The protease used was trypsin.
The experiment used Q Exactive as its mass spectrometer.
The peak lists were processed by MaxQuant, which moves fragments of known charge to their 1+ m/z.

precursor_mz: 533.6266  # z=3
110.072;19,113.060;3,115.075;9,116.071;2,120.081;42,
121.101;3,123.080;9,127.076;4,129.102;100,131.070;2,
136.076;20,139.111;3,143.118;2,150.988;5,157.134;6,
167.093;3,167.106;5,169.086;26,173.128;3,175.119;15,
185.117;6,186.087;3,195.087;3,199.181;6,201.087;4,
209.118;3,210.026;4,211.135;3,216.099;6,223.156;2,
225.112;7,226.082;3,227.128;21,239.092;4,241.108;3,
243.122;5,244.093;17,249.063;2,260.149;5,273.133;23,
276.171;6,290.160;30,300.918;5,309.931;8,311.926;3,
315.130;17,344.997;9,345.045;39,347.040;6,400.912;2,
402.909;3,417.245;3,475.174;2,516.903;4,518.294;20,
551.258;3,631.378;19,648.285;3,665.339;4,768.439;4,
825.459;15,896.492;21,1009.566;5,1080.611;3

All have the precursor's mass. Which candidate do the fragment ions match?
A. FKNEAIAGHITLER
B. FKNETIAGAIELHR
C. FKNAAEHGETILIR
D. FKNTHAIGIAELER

The answer is A.

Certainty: almost certain
Fragment assignments: 110.072 = Imm-H; 120.081 = Imm-F; 175.119 = y1; 276.171 = b2; 315.130 = internal NEA; 417.245 = y3; 518.294 = y4; 631.378 = y5; 768.439 = y6; 825.459 = y7; 896.492 = y8; 1009.566 = y9; 1080.611 = y10